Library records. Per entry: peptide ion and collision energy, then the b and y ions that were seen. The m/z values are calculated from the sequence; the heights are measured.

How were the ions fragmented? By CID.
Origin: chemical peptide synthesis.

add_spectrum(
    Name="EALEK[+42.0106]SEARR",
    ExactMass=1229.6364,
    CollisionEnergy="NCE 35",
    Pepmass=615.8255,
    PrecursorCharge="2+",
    peakList={175.119: (50, "y1"), 201.087: (50, "b2"), 314.171: (80, "b3"), 331.220: (20, "y2"), 350.679: (20, "b6^2+"), 394.722: (819, "y6^2+"), 402.257: (300, "y3"), 415.201: (20, "b7^2+"), 443.214: (30, "b4"), 450.719: (50, "b8^2+"), 459.244: (70, "y7^2+"), 515.786: (110, "y8^2+"), 528.770: (10, "b9^2+"), 531.300: (30, "y4"), 551.304: (999, "y9^2+"), 700.351: (30, "b6"), 788.437: (40, "y6"), 829.394: (50, "b7"), 900.431: (260, "b8"), 917.480: (30, "y7"), 1056.532: (390, "b9")}
)

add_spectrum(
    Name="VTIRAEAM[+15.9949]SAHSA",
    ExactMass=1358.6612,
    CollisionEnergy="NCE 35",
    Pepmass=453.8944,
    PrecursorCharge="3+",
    peakList={201.123: (234, "b2"), 235.658: (53, "b4^2+"), 236.611: (11, "y5^2+"), 310.129: (64, "y6^2+"), 314.207: (21, "b3"), 335.698: (42, "b6^2+"), 345.647: (64, "y7^2+"), 371.216: (53, "b7^2+"), 385.183: (32, "y4"), 410.169: (138, "y8^2+"), 444.734: (181, "b8^2+"), 445.687: (32, "y9^2+"), 470.309: (11, "b4"), 472.215: (159, "y5"), 488.250: (21, "b9^2+"), 523.769: (96, "b10^2+"), 541.346: (21, "b5"), 580.280: (999, "y11^2+"), 592.298: (42, "b11^2+"), 619.250: (53, "y6"), 630.804: (468, "y12^2+"), 635.814: (414, "b12^2+"), 670.388: (53, "b6"), 690.288: (32, "y7"), 741.425: (42, "b7")}
)

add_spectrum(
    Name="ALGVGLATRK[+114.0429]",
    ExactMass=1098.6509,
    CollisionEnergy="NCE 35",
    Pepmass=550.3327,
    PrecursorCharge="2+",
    peakList={185.128: (80, "b2"), 242.150: (170, "b3"), 261.156: (120, "y1"), 341.218: (170, "b4"), 351.716: (10, "y5^2+"), 380.227: (60, "y6^2+"), 398.240: (90, "b5"), 417.257: (150, "y2"), 420.259: (20, "b9^2+"), 429.761: (130, "y7^2+"), 458.272: (470, "y8^2+"), 511.324: (230, "b6"), 514.814: (60, "y9^2+"), 518.305: (440, "y3"), 582.361: (100, "b7"), 589.342: (599, "y4"), 683.409: (50, "b8"), 702.426: (190, "y5"), 759.447: (999, "y6"), 839.510: (180, "b9"), 858.516: (90, "y7"), 915.537: (140, "y8")}
)